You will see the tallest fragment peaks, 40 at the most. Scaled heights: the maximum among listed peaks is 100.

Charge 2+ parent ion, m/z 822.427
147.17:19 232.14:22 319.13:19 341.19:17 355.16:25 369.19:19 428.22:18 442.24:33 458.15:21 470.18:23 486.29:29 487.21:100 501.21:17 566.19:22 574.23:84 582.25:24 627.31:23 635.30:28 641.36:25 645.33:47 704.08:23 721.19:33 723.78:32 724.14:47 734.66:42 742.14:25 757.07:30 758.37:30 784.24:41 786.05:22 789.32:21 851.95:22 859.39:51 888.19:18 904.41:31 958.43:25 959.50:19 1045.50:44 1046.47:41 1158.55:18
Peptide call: GLEDAISVTIASPAGDK
Estimated confidence: 99%
Runners-up: n/a
PTMs: none; Elemental formula: C70H118N18O27; Matched intensity: 47%; Bonds covered: 10 of 16; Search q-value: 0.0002; Protein match: Glutathione S-transferase-like (Tery_2639, Q111J0); Position in protein: 89-105
Explained peaks:
y5: 487.21
y6: 574.23
y9: 859.39
y7: 645.33
y11: 1045.50
y8: 758.37
b5: 486.29
y10: 958.43
b6-NH3: 582.25
y5-NH3: 470.18
y7-H2O: 627.31
a5: 458.15
y3: 319.13
y1: 147.17
y10 iso1: 959.50
y12: 1158.55

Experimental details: The analysed material came from Trichodesmium erythraeum IMS101. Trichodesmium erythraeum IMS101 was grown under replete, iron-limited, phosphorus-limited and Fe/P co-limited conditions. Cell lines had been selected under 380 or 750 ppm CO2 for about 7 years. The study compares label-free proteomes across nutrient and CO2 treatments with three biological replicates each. Sample details: strain: IMS101. Proteolysis: trypsin. MS/MS acquired on Orbitrap Fusion. Low-resolution MS/MS; allow 0.5 m/z on fragment masses.